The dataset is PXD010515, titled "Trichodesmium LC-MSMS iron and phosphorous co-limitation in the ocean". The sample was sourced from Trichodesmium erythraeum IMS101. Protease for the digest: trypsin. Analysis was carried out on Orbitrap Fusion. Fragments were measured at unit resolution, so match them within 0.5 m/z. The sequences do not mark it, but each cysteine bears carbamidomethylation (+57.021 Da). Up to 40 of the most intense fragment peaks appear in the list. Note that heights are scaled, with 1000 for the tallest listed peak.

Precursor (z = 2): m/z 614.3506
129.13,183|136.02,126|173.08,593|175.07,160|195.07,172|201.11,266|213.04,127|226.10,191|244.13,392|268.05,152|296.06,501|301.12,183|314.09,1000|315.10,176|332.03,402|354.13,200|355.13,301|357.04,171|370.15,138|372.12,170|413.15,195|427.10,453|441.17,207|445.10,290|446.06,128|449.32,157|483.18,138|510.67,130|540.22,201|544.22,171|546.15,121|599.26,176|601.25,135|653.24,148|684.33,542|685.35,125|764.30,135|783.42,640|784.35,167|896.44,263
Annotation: [(244.13, "y2 +PK"), (372.12, "y3 +Q"), (684.33, "y6 +ALQ"), (783.42, "y7 +V"), (896.44, "y8 +L"), (332.03, "b3 +(ac)-STT"), (445.10, "b4 +L"), (544.22, "b5 +V"), (226.10, "y2-H2O"), (354.13, "y3-H2O"), (355.13, "y3-NH3"), (483.18, "y4-NH3"), (213.04, "b2-H2O"), (314.09, "b3-H2O"), (427.10, "b4-H2O"), (685.35, "y6 iso1"), (784.35, "y7 iso1")]
Shortlist:
* (ac)-STTLVALQQPK 0.99
Modifications: acetylation on the N-terminus; Elemental formula: C54H94N14O18; Calculated monoisotopic mass: 1226.6871 Da; Error: -0.3 ppm; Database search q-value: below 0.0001; Source protein: OpcA protein (Tery_0685, Q118F2); Protein positions: 2-12; Measured neutral mass: 1226.687 Da; Order taken from the database: S1-T3, A6-Q8, P10-K11